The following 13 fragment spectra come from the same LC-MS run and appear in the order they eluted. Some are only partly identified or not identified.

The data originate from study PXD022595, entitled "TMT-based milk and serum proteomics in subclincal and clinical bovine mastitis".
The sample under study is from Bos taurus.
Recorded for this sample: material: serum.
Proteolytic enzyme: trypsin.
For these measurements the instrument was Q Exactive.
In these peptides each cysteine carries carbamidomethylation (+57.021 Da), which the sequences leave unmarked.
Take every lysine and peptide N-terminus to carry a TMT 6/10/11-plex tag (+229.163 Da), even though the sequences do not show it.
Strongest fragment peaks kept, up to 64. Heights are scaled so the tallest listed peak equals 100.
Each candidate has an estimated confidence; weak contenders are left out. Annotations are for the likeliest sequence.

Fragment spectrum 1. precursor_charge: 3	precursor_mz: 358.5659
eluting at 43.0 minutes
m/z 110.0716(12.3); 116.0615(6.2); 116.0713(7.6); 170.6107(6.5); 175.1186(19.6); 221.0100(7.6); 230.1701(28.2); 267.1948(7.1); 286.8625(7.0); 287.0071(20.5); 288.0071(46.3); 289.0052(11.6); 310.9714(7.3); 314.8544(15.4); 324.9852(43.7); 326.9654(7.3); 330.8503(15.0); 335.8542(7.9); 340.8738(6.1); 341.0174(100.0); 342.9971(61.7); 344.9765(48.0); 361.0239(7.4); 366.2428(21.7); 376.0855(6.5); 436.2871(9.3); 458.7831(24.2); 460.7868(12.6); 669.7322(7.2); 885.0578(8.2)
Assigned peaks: none
Assignment: not identified

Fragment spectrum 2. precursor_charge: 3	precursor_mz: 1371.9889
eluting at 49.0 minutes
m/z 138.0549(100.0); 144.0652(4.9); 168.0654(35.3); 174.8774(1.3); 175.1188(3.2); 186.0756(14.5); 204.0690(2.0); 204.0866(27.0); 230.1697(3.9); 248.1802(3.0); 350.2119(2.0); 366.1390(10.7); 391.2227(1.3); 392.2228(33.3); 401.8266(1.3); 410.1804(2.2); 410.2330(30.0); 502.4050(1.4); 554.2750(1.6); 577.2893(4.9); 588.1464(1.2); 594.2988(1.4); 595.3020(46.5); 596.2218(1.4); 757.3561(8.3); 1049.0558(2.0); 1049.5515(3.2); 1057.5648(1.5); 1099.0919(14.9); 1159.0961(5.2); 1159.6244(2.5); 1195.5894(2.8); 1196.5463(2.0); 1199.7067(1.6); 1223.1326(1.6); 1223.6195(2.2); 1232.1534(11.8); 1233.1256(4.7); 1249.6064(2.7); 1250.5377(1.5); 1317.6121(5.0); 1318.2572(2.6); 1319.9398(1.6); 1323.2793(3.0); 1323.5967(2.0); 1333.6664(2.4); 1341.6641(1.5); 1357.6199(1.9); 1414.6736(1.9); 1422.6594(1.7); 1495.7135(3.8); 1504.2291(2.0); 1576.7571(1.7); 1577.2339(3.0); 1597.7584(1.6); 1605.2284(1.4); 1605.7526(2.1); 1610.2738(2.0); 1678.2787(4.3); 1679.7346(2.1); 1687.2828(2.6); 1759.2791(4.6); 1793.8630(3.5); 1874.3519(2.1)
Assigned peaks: none
Assignment: not identified

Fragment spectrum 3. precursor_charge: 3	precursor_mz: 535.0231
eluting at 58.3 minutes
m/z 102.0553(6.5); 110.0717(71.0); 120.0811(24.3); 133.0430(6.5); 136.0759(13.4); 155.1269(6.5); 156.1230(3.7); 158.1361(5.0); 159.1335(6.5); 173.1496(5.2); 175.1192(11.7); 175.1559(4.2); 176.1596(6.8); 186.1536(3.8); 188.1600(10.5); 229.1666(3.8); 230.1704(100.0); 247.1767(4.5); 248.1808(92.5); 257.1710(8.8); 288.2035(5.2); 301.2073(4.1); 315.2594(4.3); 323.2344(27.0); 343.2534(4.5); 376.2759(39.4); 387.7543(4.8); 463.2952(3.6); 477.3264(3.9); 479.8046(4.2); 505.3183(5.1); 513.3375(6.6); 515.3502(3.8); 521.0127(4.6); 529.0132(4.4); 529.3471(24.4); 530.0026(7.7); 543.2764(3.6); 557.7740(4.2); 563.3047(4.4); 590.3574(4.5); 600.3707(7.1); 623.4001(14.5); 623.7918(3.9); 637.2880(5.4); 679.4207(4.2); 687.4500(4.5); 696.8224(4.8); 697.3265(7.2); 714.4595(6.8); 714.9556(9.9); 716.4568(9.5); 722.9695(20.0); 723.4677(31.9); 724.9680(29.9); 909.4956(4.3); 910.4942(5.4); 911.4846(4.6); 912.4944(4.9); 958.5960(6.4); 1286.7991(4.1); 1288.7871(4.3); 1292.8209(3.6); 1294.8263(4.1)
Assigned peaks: imm E at 102.0553, intact tag at 230.1704, a1 at 315.2594, y3(2+) at 323.2344, b1 at 343.2534, y1 at 376.2759, y4(2+) at 387.7543, b4(2+) at 479.8046, y2-17 at 515.3502, prec-18(3+) at 529.0132, prec-17(3+) at 529.3471, b4 at 958.5960
Assignment: LKEEIRK [0.50]

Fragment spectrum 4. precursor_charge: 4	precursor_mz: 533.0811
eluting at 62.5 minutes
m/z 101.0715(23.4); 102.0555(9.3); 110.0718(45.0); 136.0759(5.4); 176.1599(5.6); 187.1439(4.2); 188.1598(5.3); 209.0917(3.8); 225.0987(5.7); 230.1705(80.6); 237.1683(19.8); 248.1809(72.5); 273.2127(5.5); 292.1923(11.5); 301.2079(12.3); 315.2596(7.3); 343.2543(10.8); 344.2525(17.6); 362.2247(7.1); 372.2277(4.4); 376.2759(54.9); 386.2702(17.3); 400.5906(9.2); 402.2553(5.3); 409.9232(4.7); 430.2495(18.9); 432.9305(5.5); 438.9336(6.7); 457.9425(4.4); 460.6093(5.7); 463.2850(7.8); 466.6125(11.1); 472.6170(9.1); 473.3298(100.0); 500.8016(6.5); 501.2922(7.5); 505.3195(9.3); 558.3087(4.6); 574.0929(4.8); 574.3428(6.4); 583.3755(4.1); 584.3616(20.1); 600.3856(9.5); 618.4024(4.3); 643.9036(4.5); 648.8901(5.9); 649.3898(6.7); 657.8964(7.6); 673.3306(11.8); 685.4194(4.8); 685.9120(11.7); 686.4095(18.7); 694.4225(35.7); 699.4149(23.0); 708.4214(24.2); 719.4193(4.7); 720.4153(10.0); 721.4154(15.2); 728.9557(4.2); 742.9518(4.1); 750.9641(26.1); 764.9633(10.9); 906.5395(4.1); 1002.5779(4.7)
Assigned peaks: imm Q at 101.0715, intact tag at 230.1705, y2(2+) at 237.1683, b8(3+) at 372.2277, y1 at 376.2759, b1 at 386.2702, b9(3+) at 409.9232, b10(3+) at 438.9336, b11(3+) at 472.6170, y2 at 473.3298, b7-17(2+) at 500.8016, y3-18 at 583.3755, y3-17 at 584.3616, y10(2+) at 648.8901, b10-17(2+) at 649.3898, b10(2+) at 657.8964, b11-18(2+) at 699.4149, b11(2+) at 708.4214, b12(2+) at 764.9633
Assignment: RPPRPPSPISTIQPK [0.90]

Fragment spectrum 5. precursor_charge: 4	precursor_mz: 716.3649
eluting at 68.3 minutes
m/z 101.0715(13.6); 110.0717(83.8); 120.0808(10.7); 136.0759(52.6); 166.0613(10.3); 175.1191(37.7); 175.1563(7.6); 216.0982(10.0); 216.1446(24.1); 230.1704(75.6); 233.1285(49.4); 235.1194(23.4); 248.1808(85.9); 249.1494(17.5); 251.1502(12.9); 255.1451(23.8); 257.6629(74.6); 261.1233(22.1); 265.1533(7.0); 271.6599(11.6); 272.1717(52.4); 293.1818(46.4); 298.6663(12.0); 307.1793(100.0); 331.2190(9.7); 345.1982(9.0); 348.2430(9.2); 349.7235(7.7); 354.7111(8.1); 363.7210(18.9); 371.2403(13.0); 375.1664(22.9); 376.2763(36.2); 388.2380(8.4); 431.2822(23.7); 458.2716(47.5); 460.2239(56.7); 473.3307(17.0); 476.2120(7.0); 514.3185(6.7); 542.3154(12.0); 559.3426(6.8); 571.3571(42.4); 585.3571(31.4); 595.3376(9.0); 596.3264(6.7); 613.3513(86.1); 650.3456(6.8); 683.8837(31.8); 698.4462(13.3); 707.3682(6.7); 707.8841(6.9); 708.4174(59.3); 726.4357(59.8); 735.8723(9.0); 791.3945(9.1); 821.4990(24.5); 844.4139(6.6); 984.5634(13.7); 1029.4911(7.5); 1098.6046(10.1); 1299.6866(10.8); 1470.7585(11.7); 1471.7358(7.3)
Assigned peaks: none
Assignment: none found

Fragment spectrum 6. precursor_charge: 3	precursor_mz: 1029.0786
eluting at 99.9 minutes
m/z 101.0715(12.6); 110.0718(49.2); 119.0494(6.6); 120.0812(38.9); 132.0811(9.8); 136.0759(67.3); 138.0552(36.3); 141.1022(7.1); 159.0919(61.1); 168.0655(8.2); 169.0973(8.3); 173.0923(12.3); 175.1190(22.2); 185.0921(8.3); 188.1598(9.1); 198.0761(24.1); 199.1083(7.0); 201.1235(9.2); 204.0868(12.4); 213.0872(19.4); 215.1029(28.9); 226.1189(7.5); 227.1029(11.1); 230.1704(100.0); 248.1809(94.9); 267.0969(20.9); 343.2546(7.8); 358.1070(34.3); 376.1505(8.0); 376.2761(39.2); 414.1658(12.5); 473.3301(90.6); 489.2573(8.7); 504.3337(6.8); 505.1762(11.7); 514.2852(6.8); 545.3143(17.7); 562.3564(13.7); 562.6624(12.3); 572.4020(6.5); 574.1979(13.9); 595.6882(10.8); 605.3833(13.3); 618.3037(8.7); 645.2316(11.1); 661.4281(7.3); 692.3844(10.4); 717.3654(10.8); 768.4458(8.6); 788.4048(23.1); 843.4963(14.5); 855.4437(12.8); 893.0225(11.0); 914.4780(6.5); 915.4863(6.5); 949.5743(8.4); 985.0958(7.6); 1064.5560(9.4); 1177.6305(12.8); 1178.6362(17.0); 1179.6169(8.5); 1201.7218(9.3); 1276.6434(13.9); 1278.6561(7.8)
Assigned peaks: none
Assignment: no peptide assigned

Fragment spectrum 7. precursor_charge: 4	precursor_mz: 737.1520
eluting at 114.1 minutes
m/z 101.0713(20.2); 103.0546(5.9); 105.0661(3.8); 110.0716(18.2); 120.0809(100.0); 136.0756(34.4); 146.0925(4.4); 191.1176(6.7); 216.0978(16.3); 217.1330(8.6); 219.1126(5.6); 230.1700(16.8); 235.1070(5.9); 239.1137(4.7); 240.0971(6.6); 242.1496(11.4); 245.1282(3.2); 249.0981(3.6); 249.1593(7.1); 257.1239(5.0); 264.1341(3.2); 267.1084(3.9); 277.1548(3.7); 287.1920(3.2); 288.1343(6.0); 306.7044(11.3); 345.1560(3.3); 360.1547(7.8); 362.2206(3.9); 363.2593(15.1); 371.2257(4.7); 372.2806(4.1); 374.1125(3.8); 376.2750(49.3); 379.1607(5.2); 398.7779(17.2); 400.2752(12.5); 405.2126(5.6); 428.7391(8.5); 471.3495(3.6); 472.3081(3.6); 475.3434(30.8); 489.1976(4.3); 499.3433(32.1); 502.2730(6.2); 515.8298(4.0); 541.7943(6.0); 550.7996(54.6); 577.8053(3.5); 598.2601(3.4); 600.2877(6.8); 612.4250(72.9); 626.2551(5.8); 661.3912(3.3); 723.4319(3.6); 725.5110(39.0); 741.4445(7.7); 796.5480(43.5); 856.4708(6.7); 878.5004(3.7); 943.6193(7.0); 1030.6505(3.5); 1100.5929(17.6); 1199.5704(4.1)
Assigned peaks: none
Assignment: no peptide assigned

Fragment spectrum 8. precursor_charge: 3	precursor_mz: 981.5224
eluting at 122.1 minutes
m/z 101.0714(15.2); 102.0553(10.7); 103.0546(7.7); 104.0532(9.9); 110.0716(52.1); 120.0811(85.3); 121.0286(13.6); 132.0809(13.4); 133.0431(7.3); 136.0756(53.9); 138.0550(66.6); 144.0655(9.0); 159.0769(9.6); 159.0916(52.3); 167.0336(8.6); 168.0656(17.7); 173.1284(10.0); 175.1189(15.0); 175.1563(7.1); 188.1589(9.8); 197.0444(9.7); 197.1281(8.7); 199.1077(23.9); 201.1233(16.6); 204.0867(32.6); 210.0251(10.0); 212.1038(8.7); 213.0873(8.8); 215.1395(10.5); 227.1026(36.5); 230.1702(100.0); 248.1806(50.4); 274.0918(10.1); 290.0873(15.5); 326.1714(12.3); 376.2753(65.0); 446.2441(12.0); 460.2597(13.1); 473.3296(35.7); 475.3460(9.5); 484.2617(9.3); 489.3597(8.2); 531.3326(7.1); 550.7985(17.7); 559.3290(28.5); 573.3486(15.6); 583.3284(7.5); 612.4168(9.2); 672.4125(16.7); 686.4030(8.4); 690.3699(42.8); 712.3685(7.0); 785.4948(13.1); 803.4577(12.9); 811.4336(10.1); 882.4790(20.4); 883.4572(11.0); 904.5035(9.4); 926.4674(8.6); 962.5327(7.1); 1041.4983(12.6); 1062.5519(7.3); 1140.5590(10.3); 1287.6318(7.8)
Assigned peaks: none
Assignment: no reliable match

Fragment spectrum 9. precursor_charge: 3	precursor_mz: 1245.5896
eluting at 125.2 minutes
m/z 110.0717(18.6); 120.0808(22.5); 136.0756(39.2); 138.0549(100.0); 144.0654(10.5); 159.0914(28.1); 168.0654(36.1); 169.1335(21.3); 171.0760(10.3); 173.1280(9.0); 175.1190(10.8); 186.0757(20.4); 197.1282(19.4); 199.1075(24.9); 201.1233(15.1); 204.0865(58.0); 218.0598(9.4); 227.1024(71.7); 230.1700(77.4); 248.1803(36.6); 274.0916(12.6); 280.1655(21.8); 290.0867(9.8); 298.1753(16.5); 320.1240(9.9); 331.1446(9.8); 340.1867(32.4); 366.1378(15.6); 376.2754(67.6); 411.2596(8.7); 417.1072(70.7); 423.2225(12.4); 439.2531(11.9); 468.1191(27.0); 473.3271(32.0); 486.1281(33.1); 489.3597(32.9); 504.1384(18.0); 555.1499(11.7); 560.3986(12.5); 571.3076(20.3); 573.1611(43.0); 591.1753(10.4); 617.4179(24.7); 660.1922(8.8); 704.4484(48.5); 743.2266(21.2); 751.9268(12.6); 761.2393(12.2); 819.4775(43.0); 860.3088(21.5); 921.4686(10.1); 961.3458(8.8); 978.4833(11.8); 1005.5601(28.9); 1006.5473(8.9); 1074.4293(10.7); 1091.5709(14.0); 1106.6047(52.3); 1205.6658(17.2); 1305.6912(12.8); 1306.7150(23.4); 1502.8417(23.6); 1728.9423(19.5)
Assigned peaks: none
Assignment: no confident match

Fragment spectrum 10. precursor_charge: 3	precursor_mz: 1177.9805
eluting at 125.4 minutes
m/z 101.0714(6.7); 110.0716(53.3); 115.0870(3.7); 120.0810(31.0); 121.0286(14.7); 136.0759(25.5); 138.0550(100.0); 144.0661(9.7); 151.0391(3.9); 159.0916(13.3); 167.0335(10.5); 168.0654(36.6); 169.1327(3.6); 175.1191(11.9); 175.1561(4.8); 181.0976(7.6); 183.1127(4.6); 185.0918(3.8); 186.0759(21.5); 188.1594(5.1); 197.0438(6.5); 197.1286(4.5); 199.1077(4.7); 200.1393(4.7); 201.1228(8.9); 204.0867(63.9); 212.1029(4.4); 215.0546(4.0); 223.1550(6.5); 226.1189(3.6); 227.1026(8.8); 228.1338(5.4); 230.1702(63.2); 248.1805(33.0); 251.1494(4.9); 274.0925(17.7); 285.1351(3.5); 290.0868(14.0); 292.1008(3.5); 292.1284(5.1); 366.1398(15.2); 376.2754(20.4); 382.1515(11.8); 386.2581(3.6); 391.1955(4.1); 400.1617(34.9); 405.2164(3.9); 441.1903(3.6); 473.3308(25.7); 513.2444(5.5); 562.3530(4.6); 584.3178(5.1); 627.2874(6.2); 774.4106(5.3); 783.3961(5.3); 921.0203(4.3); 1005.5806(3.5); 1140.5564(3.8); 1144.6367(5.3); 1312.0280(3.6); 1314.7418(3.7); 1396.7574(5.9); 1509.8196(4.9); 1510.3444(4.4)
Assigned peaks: none
Assignment: unidentified

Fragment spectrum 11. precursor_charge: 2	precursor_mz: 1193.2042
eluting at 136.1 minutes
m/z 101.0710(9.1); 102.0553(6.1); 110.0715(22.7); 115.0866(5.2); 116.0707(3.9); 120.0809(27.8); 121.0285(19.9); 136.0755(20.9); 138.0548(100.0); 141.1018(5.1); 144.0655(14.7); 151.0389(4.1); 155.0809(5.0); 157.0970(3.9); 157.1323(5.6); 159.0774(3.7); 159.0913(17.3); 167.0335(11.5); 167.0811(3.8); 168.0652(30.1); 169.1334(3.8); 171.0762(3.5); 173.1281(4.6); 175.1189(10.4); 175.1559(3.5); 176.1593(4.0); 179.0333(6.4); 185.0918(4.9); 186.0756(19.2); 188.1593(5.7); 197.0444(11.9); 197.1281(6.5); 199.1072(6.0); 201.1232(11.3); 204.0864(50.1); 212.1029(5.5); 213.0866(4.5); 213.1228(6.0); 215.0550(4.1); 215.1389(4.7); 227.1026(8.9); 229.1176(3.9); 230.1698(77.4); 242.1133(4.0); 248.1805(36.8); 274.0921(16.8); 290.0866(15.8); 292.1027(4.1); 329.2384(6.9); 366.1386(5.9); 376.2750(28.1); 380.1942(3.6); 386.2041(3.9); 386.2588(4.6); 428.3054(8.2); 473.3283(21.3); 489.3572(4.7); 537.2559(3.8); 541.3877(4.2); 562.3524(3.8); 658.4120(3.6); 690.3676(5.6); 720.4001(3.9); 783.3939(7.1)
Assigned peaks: none
Assignment: no reliable match

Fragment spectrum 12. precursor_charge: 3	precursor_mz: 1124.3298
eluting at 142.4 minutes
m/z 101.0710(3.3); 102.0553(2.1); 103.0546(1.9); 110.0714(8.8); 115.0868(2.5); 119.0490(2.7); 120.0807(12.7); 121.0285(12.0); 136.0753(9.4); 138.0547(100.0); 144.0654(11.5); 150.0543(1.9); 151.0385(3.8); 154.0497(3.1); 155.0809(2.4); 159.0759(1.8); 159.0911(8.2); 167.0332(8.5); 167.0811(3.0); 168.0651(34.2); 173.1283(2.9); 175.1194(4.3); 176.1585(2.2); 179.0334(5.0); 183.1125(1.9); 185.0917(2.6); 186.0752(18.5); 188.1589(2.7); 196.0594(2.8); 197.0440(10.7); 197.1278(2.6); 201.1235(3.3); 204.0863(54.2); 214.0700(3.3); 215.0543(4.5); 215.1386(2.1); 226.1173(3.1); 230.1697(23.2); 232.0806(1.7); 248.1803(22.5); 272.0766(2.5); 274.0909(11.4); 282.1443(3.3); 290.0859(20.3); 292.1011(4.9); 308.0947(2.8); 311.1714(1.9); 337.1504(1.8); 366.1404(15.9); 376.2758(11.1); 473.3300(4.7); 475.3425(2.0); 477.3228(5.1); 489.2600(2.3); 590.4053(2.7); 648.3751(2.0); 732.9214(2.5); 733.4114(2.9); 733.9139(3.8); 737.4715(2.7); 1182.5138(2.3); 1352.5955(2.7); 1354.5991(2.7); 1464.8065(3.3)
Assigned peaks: none
Assignment: no peptide assigned

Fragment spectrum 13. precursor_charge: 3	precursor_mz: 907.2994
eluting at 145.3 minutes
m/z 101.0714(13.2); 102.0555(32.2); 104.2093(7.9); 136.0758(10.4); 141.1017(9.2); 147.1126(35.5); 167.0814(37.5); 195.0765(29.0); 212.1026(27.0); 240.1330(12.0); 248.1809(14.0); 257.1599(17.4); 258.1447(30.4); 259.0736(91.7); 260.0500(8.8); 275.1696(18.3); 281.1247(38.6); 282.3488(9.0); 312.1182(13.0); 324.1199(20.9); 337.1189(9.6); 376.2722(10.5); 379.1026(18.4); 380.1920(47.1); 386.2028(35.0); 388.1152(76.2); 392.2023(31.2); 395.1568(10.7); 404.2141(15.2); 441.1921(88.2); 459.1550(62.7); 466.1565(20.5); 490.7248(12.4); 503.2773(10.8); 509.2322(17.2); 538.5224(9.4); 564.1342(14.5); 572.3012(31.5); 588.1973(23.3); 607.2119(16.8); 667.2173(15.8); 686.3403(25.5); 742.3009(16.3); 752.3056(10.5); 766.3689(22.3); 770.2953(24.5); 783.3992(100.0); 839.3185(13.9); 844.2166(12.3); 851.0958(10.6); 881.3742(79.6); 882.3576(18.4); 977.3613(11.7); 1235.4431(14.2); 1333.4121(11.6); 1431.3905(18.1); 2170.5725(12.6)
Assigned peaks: none
Assignment: unknown